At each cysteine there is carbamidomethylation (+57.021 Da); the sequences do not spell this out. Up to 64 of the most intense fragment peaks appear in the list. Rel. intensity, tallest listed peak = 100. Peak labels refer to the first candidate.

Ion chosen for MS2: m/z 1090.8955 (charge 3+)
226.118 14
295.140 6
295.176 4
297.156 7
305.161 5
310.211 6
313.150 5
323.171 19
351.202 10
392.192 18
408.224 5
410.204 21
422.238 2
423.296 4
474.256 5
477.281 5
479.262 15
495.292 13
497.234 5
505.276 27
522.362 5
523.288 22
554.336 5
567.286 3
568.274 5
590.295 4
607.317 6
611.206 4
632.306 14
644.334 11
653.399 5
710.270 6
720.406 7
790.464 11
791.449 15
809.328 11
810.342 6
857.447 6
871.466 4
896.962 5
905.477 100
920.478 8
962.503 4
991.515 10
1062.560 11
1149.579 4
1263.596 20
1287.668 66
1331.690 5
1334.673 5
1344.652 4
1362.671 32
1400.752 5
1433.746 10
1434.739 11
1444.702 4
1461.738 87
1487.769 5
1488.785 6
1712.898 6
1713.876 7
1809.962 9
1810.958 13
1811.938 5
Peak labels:
mz,ion
351.202,y3 +GFK
422.238,y4 +A
479.262,y5 +G
607.317,y6 +Q
720.406,y7 +L
791.449,y8 +A
920.478,y9 +E
991.515,y10 +A
1062.560,y11 +A
1287.668,y13 +PQ
644.334,y13(2+)
1400.752,y14 +L
1487.769,y15 +S
1712.898,y17 +PQ
1809.962,y18 +P
905.477,y18(2+)
554.336,b5
653.399,b6 +V
790.464,b7 +H
962.503,b9 +GD
1263.596,b12 +ADD
632.306,b12(2+)
1362.671,b13 +V
1461.738,b14 +V
590.295,y6-17
896.962,y18-17(2+)
1344.652,b13-18
1334.673,a13
1433.746,a14
226.118,internal PQ
295.140,internal PQS-18
297.156,internal PQA
310.211,internal PVL
313.150,internal PQS
323.171,internal PPQ
410.204,internal PPQS
423.296,internal PVLL
497.234,internal PQAAE
522.362,internal PVLLV
523.288,internal PPQSL
568.274,internal PQAAEA
1434.739,a14+i
1488.785,y15+i
1810.958,y18+i
Plausible peptides:
1) MPVLLVHGDADDVVPPQSLPQAAEALQGAGFK 99%
Modified residues: none | Chemical formula: C146H232N38O45S | Monoisotopic mass: 3269.6754 Da | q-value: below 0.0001 | Source protein: Phospholipase/carboxylesterase family protein (SPO2126, Q5LRK1) | Position in protein: 158-189

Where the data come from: Species listed for the study: Alteromonas macleodii and Ruegeria pomeroyi DSS-3. Recorded for this sample: strain: DSS-3; material: cells; medium: acetate. Digested with trypsin. Acquired on Orbitrap Fusion.